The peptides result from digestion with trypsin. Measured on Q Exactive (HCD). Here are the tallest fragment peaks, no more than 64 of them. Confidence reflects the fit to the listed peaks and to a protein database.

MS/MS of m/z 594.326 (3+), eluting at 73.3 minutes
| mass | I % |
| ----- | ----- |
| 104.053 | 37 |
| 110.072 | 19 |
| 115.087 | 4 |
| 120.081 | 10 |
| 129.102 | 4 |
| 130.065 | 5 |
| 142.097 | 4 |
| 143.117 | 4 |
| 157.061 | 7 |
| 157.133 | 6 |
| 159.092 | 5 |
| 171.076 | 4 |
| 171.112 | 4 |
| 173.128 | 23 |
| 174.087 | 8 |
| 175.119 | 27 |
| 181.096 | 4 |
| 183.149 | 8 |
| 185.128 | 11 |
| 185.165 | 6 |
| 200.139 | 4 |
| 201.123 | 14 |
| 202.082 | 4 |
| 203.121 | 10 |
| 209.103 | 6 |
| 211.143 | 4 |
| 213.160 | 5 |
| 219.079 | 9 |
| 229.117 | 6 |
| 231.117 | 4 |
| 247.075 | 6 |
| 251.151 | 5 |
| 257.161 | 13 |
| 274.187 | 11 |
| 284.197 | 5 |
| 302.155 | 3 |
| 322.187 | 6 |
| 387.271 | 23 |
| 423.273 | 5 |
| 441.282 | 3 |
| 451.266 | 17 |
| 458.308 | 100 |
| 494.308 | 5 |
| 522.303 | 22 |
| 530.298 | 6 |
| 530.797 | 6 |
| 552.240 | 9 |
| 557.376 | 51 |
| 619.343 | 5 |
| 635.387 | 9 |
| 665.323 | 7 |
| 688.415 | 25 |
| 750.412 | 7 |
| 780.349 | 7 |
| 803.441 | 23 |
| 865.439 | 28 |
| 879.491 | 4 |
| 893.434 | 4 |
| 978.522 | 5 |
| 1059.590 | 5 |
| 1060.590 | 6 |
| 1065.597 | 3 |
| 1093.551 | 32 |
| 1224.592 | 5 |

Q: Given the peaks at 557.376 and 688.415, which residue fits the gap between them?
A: The step is 131.039; methionine (M) has residue mass 131.040 and matches it.

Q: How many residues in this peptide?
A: Number of residues: 16.

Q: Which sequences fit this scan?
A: SLIHALDDLDMVAIVR (very high, 99%)

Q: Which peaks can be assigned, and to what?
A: immonium M = 104.053; immonium H = 110.072; internal-VA-CO = 143.117; internal-AL-CO = 157.133; internal-VA = 171.112; a2 = 173.128; y1 = 175.119; internal-AL = 185.128; internal-IV-CO = 185.165; b2 = 201.123; internal-MV-CO = 203.121; internal-HA = 209.103; internal-IV = 213.160; internal-DM-CO = 219.079; internal-LD = 229.117; internal-MV = 231.117; internal-DM = 247.075; internal-IH = 251.151; y2-NH3 = 257.161; y2 = 274.187; internal-VAI = 284.197; internal-MVA = 302.155; internal-IHA = 322.187; y3 = 387.271; a4 = 423.273; y4-NH3 = 441.282; b4 = 451.266; y4 = 458.308; a5 = 494.308; b5 = 522.303; y5 = 557.376; b6 = 635.387; y6 = 688.415; b7 = 750.412; y7 = 803.441; b8 = 865.439; b9 = 978.522; b10 = 1093.551; b11 = 1224.592